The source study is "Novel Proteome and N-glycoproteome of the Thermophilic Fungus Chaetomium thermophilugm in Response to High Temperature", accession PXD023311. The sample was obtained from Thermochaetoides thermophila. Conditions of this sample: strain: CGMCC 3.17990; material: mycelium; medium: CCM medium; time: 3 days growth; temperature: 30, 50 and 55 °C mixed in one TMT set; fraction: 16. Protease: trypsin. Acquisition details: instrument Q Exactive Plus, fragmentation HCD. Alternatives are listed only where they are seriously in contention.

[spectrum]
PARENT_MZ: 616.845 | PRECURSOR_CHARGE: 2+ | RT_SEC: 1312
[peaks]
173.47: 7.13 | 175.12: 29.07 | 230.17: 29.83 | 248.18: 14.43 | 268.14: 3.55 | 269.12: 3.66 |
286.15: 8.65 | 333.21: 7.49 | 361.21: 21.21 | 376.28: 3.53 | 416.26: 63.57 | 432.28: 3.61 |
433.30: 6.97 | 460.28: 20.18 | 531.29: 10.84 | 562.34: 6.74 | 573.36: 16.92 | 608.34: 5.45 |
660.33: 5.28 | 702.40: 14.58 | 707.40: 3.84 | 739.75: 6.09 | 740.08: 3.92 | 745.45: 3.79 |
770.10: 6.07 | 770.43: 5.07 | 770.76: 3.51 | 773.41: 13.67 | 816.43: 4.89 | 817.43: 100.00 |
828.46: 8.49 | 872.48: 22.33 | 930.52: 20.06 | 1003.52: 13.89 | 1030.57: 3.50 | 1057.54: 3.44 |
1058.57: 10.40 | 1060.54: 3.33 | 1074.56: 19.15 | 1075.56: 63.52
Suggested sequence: [+229.1629]-MVIEDLQR
Confidence: 0.99
Mods: a TMT 6/10/11-plex tag on the N-terminus
Elemental formula: C50[13C]4H94N13[15N]O16S
Calculated monoisotopic mass: 1231.6797 Da
Share of listed intensity explained: 67%
Bonds covered: 7 of 7
Protein's organism: Chaetomium thermophilum
Fragment matches: {"y1": 175.12, "whole tag": 230.17, "y2-NH3": 286.15, "a1": 333.21, "b1": 361.21, "y3": 416.26, "a2": 432.28, "b2": 460.28, "y4": 531.29, "b3": 573.36, "p-NH3++": 608.34, "y5": 660.33, "b4": 702.40, "y6": 773.41, "b5": 817.43, "y7": 872.48, "b6": 930.52, "b7": 1058.57}